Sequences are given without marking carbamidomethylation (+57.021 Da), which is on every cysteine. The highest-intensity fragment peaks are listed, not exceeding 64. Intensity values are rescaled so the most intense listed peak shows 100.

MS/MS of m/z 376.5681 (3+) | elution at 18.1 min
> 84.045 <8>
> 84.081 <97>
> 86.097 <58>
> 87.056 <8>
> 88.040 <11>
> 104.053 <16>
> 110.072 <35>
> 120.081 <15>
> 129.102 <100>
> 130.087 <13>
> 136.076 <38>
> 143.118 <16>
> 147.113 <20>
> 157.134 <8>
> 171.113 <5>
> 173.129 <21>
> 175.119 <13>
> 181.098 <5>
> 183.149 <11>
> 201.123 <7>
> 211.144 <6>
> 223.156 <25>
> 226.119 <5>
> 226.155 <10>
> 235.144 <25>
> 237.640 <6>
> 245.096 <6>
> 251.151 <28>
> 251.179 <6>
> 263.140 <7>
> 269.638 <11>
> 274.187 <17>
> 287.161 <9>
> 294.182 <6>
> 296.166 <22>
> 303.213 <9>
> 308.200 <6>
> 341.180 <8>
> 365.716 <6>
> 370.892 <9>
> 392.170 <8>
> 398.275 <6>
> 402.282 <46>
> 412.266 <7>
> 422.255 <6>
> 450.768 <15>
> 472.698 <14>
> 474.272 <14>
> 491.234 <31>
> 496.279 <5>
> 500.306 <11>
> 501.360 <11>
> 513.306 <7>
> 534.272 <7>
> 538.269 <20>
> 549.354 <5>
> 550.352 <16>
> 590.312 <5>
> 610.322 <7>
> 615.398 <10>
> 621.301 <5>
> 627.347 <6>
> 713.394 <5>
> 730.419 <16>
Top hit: KVGIDNVVRK (confidence 99%)
Modifications: none; Bond coverage: 9 of 9; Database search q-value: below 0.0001; From protein: Titin (Ttn, A2ASS6); Position in protein: 20431-20440; Taxon: Mus musculus; Stretches of unproven order: none
Interpreted peaks: 84.08 immonium K-NH3, 86.10 immonium L/I, 87.06 immonium N, 88.04 immonium D, 129.10 y1-H2O, 130.09 y1-NH3, 147.11 y1, 211.14 b2-NH3, 251.18 y4^2+, 303.21 y2, 308.20 y5^2+, 365.72 y6^2+, 370.89 parent-NH3^3+, 398.28 b4, 402.28 y3, 422.26 y7^2+, 450.77 y8^2+, 496.28 b5-NH3, 500.31 y9^2+, 513.31 b5, 610.32 b6-NH3, 615.40 y5, 627.35 b6, 713.39 y6-NH3, 730.42 y6

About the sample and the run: Sample organism: Mus musculus. Digestion was done with trypsin. Fragment spectra were generated by HCD and measured on Q Exactive HF.